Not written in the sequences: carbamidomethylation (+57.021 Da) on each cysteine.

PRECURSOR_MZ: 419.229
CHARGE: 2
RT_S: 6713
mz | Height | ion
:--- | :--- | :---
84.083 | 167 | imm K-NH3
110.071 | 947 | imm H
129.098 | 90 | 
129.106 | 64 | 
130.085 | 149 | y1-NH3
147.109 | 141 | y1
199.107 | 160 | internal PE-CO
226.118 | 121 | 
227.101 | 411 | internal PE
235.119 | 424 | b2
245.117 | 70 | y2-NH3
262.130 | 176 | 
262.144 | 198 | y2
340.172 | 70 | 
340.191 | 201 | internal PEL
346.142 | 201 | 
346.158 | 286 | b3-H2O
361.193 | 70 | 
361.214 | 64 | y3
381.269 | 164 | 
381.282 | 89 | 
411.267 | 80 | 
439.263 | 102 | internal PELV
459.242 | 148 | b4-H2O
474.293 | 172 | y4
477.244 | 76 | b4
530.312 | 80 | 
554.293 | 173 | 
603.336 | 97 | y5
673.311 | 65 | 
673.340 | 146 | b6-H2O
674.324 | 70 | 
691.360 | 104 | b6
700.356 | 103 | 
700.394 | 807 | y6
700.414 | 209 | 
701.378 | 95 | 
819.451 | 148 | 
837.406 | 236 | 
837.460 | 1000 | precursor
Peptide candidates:
  HPELVDK (firm, 99%)
Formula: C37H60N10O12
Bonds covered: 6 of 6
Neutral mass: 836.443 Da

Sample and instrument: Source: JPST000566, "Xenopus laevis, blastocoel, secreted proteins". The analysed material came from Xenopus laevis. Protein cleavage by trypsin.